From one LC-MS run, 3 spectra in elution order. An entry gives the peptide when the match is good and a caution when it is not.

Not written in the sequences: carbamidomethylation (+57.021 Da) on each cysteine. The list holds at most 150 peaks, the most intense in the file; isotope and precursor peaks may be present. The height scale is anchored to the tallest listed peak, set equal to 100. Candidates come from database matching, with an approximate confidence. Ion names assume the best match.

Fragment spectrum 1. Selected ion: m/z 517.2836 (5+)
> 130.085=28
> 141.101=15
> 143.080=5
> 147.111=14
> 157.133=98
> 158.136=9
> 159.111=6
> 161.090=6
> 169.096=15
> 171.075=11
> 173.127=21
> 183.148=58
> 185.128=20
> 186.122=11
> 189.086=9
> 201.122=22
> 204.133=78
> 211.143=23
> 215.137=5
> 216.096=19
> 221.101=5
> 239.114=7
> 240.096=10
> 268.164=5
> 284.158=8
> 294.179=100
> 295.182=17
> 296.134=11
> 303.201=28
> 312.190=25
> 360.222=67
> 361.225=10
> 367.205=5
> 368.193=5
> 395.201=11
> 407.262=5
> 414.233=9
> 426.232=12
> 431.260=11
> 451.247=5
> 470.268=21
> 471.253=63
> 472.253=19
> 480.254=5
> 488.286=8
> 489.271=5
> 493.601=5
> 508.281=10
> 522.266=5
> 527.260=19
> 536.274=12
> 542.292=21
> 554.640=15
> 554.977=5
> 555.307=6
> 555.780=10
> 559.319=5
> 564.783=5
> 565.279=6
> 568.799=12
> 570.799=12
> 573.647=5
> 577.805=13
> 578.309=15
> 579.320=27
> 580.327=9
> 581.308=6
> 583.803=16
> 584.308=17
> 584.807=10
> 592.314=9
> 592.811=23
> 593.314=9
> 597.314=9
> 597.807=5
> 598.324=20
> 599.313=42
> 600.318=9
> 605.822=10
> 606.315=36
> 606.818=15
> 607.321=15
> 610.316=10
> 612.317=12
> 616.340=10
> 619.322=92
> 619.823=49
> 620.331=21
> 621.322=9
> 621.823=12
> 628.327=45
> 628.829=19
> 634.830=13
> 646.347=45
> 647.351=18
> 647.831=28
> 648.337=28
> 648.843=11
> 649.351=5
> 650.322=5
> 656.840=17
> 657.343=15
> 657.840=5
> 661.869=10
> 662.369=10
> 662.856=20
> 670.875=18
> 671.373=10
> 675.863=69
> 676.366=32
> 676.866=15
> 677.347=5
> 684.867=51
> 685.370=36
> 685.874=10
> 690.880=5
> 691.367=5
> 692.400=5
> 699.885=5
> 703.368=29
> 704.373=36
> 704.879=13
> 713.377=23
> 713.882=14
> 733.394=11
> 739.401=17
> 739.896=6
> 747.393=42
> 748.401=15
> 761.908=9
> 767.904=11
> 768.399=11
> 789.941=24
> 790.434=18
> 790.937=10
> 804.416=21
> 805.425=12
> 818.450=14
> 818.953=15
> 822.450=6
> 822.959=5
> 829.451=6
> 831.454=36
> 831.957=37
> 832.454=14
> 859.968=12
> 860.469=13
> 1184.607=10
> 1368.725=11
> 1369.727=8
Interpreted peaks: -
Peptide call: no peptide assigned

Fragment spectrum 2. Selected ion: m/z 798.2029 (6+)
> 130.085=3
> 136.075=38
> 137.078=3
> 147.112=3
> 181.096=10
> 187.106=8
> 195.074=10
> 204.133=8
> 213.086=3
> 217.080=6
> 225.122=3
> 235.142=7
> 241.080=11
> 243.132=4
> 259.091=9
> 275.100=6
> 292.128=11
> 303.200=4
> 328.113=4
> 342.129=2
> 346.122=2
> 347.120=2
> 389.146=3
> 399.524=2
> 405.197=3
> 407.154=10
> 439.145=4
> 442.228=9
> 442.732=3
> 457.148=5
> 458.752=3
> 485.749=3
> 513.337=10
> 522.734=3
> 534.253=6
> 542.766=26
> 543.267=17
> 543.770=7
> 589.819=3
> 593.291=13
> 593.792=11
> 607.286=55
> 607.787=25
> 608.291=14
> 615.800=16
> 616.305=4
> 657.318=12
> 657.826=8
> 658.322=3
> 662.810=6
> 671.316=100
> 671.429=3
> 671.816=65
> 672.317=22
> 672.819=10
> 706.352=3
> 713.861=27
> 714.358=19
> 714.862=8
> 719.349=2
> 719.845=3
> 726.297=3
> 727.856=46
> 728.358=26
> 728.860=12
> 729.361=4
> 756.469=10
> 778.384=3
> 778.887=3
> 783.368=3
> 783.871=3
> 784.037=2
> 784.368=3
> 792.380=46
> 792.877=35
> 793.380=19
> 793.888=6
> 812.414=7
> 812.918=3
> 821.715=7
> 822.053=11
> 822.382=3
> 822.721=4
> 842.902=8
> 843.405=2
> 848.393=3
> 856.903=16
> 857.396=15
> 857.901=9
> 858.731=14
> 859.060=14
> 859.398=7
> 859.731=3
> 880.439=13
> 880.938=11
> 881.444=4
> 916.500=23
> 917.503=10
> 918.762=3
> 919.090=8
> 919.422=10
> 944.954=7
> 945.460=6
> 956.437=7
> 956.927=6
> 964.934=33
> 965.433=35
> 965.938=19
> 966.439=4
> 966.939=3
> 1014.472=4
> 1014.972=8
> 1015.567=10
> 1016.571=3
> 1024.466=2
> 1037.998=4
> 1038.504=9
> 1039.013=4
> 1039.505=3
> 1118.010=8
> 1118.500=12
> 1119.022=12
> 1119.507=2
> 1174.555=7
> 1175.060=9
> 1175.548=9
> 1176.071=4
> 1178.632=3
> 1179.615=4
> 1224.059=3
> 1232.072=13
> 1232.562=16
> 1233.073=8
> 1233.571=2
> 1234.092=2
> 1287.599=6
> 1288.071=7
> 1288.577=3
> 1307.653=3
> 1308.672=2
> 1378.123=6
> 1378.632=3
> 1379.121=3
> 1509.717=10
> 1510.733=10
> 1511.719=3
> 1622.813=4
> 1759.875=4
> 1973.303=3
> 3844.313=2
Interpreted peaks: 147.112 y1, 204.133 y2, 303.200 y3, 513.337 y5, 756.469 y7, 916.500 y8, 458.752 y8²⁺, 1015.567 y9, 1178.632 y10, 589.819 y10²⁺, 1307.653 y11, 1509.717 y13, 1622.813 y14, 1759.875 y15, 880.439 y15²⁺, 944.954 y16²⁺, 1037.998 y17²⁺, 1118.010 y18²⁺, 1174.555 y19²⁺, 783.368 y19³⁺, 1232.072 y20²⁺, 821.715 y20³⁺, 918.762 y22³⁺, 442.228 b7²⁺, 485.749 b8²⁺, 542.766 b9²⁺, 607.286 b10²⁺, 405.197 b10³⁺, 671.316 b11²⁺, 727.856 b12²⁺, 792.380 b13²⁺, 856.903 b14²⁺, 964.934 b16²⁺, 1014.472 b17²⁺, 130.085 y1-NH3, 187.106 y2-NH3, 1287.599 y21-NH3²⁺, 534.253 b9-NH3²⁺, 662.810 b11-NH3²⁺, 719.349 b12-NH3²⁺, 783.871 b13-NH3²⁺, 848.393 b14-NH3²⁺, 956.437 b16-NH3²⁺, 217.080 int(ES), 225.122 int(IE-H2O), 241.080 int(EE-H2O), 243.132 int(IE), 259.091 int(EE), 292.128 int(YQ), 328.113 int(ETD-H2O), 346.122 int(ETD), 389.146 int(DLC), 407.154 int(YQD), 136.075 Y immonium, 137.078 Y immonium M+1, 442.732 b7²⁺ M+1, 543.267 b9²⁺ M+1, 543.770 b9²⁺ M+2, 607.787 b10²⁺ M+1, 608.291 b10²⁺ M+2, 671.816 b11²⁺ M+1, 672.317 b11²⁺ M+2, 672.819 b11²⁺ M+3, 719.845 b12-NH3²⁺ M+1, 728.358 b12²⁺ M+1, 728.860 b12²⁺ M+2, 729.361 b12²⁺ M+3, 784.368 b13-NH3²⁺ M+1, 792.877 b13²⁺ M+1, 793.380 b13²⁺ M+2, 793.888 b13²⁺ M+3, 822.053 y20³⁺ M+1, 822.382 y20³⁺ M+2, 822.721 y20³⁺ M+3, 880.938 y15²⁺ M+1, 881.444 y15²⁺ M+2, 917.503 y8 M+1, 919.090 y22³⁺ M+1, 919.422 y22³⁺ M+2, 945.460 y16²⁺ M+1, 965.433 b16²⁺ M+1, 965.938 b16²⁺ M+2, 966.439 b16²⁺ M+3, 1014.972 b17²⁺ M+1, 1016.571 y9 M+1, 1038.504 y17²⁺ M+1, 1039.013 y17²⁺ M+2, 1175.060 y19²⁺ M+1, 1510.733 y13 M+1
Peptide call: RCIRPAESNEQIEETDVYQDLCWEHLSDEYVCSRPLVGK as its M+3 isotope - 80%; else RCIRPAESNEQIEETDVYQ(+0.98)DLCWEHLSDEYVCSRPLVGK as its M+2 isotope - 20%
Taxon: Homo sapiens

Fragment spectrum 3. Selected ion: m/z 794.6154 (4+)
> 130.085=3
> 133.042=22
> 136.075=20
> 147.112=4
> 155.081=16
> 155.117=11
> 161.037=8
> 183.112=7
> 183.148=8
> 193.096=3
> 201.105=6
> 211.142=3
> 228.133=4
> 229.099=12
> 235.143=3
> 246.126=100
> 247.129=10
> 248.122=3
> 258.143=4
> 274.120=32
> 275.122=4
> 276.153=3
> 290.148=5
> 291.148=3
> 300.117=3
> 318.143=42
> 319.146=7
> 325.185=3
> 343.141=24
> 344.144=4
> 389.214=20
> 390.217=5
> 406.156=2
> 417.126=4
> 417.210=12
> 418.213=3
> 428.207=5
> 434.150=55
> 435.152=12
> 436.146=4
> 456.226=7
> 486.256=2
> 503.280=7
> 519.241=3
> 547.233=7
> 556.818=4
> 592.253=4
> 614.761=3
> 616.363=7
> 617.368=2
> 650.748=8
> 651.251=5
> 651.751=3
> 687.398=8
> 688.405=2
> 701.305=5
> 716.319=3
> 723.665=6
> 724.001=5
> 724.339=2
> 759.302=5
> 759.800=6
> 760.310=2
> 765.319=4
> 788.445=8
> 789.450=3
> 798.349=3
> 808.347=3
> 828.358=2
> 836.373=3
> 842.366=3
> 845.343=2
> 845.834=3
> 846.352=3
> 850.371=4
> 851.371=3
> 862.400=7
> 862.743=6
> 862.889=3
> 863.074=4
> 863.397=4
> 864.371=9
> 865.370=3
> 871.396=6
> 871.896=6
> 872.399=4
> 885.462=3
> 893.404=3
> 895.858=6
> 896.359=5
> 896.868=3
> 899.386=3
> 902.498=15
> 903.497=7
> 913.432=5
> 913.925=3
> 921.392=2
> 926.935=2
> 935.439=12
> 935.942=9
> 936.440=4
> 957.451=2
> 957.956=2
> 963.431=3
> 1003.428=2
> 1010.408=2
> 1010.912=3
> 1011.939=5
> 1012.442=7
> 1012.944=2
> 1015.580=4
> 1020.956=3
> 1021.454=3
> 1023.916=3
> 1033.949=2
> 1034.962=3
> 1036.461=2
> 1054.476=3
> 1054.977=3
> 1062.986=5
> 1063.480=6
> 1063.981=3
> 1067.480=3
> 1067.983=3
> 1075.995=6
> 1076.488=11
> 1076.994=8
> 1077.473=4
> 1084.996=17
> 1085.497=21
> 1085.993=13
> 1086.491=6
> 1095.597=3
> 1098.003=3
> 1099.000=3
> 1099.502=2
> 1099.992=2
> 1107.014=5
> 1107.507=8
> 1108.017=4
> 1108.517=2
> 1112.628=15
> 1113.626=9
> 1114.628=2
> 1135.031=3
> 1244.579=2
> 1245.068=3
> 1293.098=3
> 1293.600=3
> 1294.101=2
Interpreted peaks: -
Peptide call: no peptide assigned

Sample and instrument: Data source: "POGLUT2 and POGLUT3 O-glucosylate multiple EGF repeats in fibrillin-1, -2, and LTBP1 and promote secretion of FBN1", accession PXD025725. Organism of origin: Homo sapiens. The sample: strain: HEK293T; material: recombinant protein purified from conditioned medium; genotype: wild type; protein: LTBP1. Proteins were digested with trypsin. Instrument: Q Exactive (fragmentation by HCD).